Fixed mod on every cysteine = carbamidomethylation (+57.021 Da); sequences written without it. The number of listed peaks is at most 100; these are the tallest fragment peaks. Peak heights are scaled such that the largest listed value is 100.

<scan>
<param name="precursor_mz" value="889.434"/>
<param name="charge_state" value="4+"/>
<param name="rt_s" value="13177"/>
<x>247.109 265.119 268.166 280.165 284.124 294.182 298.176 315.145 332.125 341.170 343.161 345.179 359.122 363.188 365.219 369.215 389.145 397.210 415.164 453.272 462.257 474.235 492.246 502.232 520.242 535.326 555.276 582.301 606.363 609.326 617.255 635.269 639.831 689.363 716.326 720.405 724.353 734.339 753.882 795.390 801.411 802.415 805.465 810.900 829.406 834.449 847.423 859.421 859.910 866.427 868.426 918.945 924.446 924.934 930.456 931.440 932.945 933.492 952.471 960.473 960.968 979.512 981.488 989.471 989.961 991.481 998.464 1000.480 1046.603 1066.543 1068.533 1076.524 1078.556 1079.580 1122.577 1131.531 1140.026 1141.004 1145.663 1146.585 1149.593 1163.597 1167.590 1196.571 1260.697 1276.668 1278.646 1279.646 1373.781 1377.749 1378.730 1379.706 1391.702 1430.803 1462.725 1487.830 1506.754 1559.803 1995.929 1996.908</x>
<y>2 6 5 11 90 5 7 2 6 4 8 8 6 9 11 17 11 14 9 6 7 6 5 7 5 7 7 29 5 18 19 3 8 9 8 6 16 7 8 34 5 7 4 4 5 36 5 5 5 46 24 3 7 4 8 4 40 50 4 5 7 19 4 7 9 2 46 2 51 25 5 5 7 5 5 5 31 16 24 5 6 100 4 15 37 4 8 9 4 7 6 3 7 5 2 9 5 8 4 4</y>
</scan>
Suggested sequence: PLLEKSHCIAEVENDEMPADLPSLAADFVESK (99%)
Modified residues: only the fixed ones
Molecular formula: C154H244N38O54S2
Share of listed intensity explained: 62%
Protein match: Albumin (ALB, P02768)
Residues: 306-337
Neutral mass: 3553.707 Da
Residues the ladder does not order: P1-E4, K5-H7, C8-I9, E30-K32
Assignments: 363.188 (y3) | 462.257 (y4) | 609.326 (y5) | 724.353 (y6) | 795.390 (y7) | 866.427 (y8) | 979.512 (y9) | 1066.543 (y10) | 1163.597 (y11) | 582.301 (y11++) | 1276.668 (y12) | 1391.702 (y13) | 1462.725 (y14) | 1559.803 (y15) | 453.272 (b4) | 805.465 (b7) | 1078.556 (b9) | 1149.593 (b10) | 1278.646 (b11) | 639.831 (b11++) | 689.363 (b12++) | 1506.754 (b13) | 753.882 (b13++) | 810.900 (b14++) | 868.426 (b15++) | 932.945 (b16++) | 1995.929 (b17) | 998.464 (b17++) | 1140.026 (b20++) | 1196.571 (b21++) | 859.421 (b23+++) | 345.179 (y3-H2O) | 1146.585 (y11-NH3) | 474.235 (b8-H2O++) | 859.910 (b15-NH3++) | 924.446 (b16-NH3++) | 989.471 (b17-H2O++) | 989.961 (b17-NH3++) | 280.165 (int LPS-H2O) | 284.124 (int PAD) | 298.176 (int LPS) | 343.161 (int VEN) | 359.122 (int END) | 369.215 (int PSLA) | 397.210 (int PADL) | 415.164 (int MPAD) | 555.276 (int PSLAAD) | 1279.646 (b11 13C)

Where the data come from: The sample derives from Homo sapiens. Sample conditions: material: high-grade serous ovarian tumour tissue; clinical group: high-grade serous ovarian cancer. The proteins underwent trypsin digestion. Fragmentation method: HCD.